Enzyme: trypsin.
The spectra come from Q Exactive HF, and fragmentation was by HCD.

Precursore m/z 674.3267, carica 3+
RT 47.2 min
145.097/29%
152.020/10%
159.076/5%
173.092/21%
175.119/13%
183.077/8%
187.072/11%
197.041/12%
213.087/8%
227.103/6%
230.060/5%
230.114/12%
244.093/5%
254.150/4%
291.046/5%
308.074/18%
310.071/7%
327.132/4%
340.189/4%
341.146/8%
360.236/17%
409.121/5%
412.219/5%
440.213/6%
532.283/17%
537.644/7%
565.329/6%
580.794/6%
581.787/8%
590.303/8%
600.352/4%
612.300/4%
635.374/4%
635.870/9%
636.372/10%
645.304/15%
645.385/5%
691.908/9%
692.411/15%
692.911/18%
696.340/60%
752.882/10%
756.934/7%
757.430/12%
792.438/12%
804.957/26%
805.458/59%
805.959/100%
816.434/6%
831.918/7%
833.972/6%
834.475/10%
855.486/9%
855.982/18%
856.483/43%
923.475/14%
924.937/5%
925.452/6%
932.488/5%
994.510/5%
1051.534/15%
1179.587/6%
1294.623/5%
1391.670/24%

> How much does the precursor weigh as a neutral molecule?
That works out to 2019.958 Da: (m/z − 1.00728) × 3.

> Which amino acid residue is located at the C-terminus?
R, that is, arginine.

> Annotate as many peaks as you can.
696.340 is y13^2+, 145.097 is a2, 1391.670 is y13, 173.092 is b2, 360.236 is y3, 532.283 is y5, 1051.534 is y10, 923.475 is y8, 175.119 is y1, 230.114 is b3, 792.438 is y7, 752.882 is y14^2+, 341.146 is b4-18, 590.303 is y11^2+, 581.787 is y11-17^2+, 831.918 is y16^2+, 1179.587 is y11, 994.510 is y9, 1294.623 is y12, 244.093 is GEG internal, 924.937 is y18^2+, 612.300 is b7-18

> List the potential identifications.
TAGEGTLPDQGAMFIGDKGR
Estimated confidence: probable

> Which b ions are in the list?
b2 and b3.

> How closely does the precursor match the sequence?
The expected m/z is 674.3301, making the error -5.0 ppm.

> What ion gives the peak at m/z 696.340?
You are looking at y13^2+ at m/z 696.340, which corresponds to the last 13 residues (PDQGAMFIGDKGR), charge 2+.